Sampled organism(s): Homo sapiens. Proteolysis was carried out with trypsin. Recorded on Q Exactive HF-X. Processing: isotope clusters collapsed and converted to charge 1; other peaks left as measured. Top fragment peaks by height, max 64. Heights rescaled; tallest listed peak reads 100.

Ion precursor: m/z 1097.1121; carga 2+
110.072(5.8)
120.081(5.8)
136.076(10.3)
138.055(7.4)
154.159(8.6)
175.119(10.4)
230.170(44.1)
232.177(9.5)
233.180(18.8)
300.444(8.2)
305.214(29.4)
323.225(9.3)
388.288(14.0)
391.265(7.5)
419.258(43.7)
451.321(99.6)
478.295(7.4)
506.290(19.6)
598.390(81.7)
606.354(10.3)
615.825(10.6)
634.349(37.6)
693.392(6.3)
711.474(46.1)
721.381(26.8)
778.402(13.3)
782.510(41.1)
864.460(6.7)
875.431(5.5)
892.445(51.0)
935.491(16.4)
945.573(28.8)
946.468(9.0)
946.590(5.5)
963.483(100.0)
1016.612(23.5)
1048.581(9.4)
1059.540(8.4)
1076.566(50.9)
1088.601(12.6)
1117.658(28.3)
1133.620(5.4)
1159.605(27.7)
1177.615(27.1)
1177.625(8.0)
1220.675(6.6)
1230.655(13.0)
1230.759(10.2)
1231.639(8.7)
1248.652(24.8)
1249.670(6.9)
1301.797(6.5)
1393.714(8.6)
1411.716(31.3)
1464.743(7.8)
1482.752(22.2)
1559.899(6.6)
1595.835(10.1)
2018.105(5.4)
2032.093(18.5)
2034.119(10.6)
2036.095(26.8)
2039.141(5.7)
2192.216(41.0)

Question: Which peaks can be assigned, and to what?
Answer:
mz,ion
451.32,y1 +K(+304.21)
598.39,y2 +F
711.47,y3 +L
782.51,y4 +A
945.57,y5 +Y
1016.61,y6 +A
1117.66,y7 +T
419.26,b1 +(+304.21)-N
506.29,b2 +S
634.35,b3 +Q
721.38,b4 +S
778.40,b5 +G
892.45,b6 +N
963.48,b7 +A
1076.57,b8 +L
1177.62,b9 +T
1248.65,b10 +A
1411.72,b11 +Y
1482.75,b12 +A
1595.84,b13 +L
1059.54,b8-NH3
1159.61,b9-H2O
1393.71,b11-H2O
1464.74,b12-H2O
391.27,a1
478.30,a2
606.35,a3
935.49,a7
1088.60,parent-NH3++
120.08,immonium F
136.08,immonium Y
305.21,intact tag

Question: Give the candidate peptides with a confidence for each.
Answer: (+304.21)-NSQSGNALTAYALFK(+304.21) 99%

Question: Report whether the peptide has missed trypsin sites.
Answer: Count: 0.

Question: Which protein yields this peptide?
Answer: Protein FAM210A (FAM210A, Q96ND0), residues 181 to 195.